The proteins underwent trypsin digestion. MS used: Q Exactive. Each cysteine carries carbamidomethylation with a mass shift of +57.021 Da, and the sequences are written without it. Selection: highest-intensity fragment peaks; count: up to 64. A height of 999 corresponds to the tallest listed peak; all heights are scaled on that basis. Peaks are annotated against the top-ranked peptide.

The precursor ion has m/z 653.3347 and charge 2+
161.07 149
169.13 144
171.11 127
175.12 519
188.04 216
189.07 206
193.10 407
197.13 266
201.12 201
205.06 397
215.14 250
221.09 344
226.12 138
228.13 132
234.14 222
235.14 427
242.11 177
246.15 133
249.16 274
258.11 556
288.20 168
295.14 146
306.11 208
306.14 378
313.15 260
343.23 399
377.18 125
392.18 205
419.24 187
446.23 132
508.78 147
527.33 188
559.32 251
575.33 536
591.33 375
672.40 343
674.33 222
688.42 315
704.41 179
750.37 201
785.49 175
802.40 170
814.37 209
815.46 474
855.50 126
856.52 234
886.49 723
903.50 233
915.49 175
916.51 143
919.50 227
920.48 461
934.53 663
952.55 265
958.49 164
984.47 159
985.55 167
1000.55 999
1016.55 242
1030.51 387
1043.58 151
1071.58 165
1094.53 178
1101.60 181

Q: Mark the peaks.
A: 175.12 = y(1), 288.20 = y(2), 419.24 = y(3), 575.33 = y(5), 688.42 = y(6), 903.50 = y(8), 1000.55 = y(9), 1101.60 = y(10), 205.06 = b(2), 306.11 = b(3), 242.11 = b(3)-64, 295.14 = int(PSQ-18), 313.15 = int(PSQ)

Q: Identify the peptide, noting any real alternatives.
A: GM[Oxidation]TPSQIGVMLR
Match probability: 0.99
Competing matches: none in contention